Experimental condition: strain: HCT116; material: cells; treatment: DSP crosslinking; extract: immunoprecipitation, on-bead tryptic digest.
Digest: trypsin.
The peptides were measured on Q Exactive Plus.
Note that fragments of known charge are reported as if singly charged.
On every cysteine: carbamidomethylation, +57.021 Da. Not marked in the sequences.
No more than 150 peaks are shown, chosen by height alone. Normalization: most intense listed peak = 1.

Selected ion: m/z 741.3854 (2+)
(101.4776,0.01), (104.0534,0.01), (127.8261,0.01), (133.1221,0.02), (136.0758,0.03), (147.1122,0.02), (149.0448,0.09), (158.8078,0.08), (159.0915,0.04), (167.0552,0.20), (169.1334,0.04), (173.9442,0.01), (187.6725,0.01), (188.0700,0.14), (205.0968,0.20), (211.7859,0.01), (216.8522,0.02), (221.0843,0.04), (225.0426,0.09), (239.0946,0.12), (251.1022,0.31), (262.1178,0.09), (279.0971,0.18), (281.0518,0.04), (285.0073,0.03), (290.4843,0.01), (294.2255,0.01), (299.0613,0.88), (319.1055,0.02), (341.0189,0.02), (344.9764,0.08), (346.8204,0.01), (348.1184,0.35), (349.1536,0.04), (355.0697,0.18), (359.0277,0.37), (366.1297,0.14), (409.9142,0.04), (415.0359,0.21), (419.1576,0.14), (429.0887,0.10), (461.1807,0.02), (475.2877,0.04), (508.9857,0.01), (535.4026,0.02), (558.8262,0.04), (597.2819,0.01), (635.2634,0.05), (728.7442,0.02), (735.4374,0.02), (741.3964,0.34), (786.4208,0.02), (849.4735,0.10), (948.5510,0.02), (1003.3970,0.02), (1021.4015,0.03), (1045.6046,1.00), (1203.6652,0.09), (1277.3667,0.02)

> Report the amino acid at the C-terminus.
The residue is lysine (K).

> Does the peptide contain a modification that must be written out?
The answer is no.

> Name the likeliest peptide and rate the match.
DYSAPVNFISAGLK, 99%

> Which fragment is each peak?
- 147.1122: y1+
- 475.2877: y5+
- 735.4374: y7+
- 849.4735: y8+
- 948.5510: y9+
- 1045.6046: y10+
- 558.8262: y11++
- 1203.6652: y12+
- 279.0971: b2+
- 366.1297: b3+
- 348.1184: b3-H2O+
- 419.1576: b4-H2O+
- 251.1022: a2+
- 262.1178: int. NF
- 136.0758: immonium Y